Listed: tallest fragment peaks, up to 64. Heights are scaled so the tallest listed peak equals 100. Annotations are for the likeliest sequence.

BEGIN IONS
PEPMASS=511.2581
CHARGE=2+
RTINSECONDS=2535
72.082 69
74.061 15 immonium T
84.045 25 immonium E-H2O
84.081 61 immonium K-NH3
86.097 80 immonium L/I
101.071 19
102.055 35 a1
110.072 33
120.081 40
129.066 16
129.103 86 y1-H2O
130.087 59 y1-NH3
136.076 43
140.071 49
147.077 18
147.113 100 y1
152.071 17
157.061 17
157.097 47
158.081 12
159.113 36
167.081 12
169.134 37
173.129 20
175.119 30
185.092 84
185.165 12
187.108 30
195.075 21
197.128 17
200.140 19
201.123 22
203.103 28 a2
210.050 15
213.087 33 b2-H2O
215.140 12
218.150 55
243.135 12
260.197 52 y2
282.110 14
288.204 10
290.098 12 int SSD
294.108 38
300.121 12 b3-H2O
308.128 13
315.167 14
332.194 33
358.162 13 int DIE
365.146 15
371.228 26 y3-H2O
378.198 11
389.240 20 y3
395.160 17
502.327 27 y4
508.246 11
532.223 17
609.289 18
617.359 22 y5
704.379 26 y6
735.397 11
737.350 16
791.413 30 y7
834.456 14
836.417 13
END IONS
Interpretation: ETSSDIEIK 99%

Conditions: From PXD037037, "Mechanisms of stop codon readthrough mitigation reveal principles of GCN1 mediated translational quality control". Organisms in this study: Caenorhabditis elegans and Homo sapiens. Proteins were subjected to digestion with trypsin. The spectra come from Q Exactive HF, and fragmentation was by HCD.